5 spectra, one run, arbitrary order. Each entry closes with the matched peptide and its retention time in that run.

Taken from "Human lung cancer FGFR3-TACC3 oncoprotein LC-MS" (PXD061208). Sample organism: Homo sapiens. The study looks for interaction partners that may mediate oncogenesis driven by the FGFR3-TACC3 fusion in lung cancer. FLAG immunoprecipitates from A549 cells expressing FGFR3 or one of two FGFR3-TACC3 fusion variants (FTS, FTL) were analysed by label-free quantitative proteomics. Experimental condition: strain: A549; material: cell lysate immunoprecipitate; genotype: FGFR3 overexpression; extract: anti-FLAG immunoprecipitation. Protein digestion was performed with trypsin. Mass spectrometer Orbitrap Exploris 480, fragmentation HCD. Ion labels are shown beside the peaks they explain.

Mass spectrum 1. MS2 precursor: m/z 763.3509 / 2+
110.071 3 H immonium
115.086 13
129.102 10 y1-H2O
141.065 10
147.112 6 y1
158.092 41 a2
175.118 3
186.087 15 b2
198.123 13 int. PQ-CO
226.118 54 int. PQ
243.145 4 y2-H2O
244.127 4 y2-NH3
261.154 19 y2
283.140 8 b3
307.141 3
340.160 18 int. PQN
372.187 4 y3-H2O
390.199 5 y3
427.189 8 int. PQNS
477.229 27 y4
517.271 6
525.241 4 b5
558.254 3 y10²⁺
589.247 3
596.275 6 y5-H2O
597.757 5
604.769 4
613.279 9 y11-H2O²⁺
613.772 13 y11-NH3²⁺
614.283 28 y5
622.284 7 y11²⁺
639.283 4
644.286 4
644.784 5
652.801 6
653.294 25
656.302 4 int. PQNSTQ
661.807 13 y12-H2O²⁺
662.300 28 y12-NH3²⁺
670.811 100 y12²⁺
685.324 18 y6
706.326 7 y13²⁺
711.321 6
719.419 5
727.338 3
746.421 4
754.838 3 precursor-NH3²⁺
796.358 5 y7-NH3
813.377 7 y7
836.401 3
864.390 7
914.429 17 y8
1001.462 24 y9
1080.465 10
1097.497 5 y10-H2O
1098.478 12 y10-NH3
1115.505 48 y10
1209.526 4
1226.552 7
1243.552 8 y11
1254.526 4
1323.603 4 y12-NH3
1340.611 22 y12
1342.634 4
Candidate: NAPQNSTQAHSENK (very high, 99%)
RT (min): 10.1

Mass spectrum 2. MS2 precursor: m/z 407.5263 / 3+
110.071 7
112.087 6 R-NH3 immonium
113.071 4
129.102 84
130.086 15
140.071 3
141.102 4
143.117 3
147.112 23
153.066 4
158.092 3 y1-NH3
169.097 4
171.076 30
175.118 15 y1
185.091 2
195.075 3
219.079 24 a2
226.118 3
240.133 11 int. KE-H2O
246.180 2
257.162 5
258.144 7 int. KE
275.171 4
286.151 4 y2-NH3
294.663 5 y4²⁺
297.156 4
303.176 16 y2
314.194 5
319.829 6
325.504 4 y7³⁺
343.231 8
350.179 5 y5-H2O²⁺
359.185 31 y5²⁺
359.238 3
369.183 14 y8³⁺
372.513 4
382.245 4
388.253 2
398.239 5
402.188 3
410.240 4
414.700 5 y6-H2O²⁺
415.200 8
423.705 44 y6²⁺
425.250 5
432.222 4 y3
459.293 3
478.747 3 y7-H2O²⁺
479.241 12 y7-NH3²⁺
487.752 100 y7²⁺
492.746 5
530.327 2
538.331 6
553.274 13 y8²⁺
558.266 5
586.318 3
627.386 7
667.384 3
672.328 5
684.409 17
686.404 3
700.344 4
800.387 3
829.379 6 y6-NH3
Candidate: DMKEEREQR (very high, 99%)
Looks chimeric with: KGPAAIQK [z=2] - y1 147.112, y2 275.171, y3 388.253, b5 425.250, y4 459.293, y5 530.327, b6 538.331
RT (min): 10.7

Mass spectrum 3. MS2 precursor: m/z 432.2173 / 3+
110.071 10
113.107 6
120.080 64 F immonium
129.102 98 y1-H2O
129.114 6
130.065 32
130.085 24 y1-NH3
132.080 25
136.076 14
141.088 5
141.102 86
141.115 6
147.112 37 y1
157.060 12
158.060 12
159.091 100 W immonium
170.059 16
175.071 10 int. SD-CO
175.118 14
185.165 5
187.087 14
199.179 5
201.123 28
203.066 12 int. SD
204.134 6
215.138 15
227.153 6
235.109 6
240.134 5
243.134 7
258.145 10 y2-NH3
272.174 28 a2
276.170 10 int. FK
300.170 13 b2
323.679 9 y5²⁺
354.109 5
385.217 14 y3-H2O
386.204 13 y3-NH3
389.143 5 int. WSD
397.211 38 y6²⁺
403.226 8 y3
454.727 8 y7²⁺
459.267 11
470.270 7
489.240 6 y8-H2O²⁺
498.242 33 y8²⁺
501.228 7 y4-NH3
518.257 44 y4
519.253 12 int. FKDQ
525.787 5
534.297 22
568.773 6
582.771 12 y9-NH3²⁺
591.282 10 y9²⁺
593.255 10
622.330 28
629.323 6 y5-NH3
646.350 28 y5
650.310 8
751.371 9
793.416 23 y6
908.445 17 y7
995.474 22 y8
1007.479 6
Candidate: LWSDFKDQQK (very high, 99%)
RT (min): 26.3

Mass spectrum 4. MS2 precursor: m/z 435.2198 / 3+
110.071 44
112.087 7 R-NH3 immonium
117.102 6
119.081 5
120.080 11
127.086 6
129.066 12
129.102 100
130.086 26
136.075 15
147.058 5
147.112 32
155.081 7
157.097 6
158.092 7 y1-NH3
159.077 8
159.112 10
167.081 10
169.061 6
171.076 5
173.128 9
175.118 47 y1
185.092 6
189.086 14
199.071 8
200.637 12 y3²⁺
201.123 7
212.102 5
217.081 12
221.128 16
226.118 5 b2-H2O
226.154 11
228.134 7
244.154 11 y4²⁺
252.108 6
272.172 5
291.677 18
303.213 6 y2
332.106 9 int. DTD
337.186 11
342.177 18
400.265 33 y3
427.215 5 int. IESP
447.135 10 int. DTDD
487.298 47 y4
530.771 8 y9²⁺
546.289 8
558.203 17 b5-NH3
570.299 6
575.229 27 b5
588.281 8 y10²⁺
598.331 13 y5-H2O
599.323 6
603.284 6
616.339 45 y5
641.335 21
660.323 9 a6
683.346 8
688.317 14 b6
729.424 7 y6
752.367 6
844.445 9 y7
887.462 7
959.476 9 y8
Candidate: KDTDDIESPKR (very high, 99%)
RT (min): 13.6

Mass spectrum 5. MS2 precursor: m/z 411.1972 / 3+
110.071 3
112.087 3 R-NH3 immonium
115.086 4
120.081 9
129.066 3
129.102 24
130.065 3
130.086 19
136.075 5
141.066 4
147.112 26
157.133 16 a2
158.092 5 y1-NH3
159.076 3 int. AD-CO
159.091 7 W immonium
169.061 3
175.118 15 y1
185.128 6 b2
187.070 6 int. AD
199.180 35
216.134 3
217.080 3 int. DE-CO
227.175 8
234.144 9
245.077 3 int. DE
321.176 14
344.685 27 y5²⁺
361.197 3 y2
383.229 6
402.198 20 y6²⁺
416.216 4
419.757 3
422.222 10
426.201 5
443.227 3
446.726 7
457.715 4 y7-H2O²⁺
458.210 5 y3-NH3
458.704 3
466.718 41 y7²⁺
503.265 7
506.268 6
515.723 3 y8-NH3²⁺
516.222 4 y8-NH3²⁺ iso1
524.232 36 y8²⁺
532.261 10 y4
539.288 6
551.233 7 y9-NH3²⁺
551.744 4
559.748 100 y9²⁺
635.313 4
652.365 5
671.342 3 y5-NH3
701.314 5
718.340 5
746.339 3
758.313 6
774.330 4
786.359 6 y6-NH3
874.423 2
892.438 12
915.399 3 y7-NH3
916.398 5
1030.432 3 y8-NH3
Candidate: IADEDRGNWR (very high, 99%)
RT (min): 19.1